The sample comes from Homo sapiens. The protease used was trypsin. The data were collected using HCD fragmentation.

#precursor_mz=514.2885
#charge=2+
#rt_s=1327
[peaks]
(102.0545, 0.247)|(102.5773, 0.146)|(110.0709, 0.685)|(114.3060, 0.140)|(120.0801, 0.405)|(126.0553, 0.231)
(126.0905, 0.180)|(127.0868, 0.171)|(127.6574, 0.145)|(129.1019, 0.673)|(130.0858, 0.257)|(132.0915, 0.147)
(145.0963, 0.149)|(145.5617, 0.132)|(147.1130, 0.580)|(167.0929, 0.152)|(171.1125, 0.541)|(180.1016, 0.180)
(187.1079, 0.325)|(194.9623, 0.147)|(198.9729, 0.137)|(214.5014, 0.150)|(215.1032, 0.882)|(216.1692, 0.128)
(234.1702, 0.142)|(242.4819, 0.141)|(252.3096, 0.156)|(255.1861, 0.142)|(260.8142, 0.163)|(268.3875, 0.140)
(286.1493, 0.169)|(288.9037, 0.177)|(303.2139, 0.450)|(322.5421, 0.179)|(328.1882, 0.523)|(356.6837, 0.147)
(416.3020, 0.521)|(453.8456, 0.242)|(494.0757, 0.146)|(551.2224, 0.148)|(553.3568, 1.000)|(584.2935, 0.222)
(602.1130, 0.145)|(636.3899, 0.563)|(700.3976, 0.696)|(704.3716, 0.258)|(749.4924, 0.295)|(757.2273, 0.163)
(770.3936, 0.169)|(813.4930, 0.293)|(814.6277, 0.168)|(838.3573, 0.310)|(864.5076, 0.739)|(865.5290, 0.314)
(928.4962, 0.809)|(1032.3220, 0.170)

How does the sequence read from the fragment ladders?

At charge 2+, a precursor m/z of 514.2885 gives a neutral mass of 1026.562 Da.

y series, read from the C-terminus, starting from water plus a proton (19.018):
y1 147.1130: +128.0952 = K
y2 303.2139: +156.1009 = R
y3 416.3020: +113.0881 = L/I
y4 553.3568: +137.0548 = H
y5 700.3976: +147.0408 = M(+15.99)
y7 928.4962: +228.0986 = a mass that would fit D + L/I, or E + V, or M + P, or N + N
Remainder from the last y ion to MH+: 99.07 = V

b-ion series, N-terminus onward, starting at 1.007 (a proton):
b2 215.1032: +214.0959 = a mass that would fit D + V
b3 328.1882: +113.0850 = L/I

From b 215.1032, y 928.4962 and the neutral mass: 115.02 = D

The peptide that matches is VDLM[Oxidation]HLRK, with a calculated mass of 1026.564 Da. The masses do not tell L from I, so that choice is not read from the ladders.

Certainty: confident, 99%
Assigned peaks:
- y1, 147.11
- y2, 303.21
- y3, 416.30
- y4, 553.36
- y5, 700.40
- y7, 928.50
- b2, 215.10
- b3, 328.19
- y1-H2O, 129.10
- y1-NH3, 130.09
- y7-CH4SO, 864.51
- a2, 187.11
- imm. H, 110.07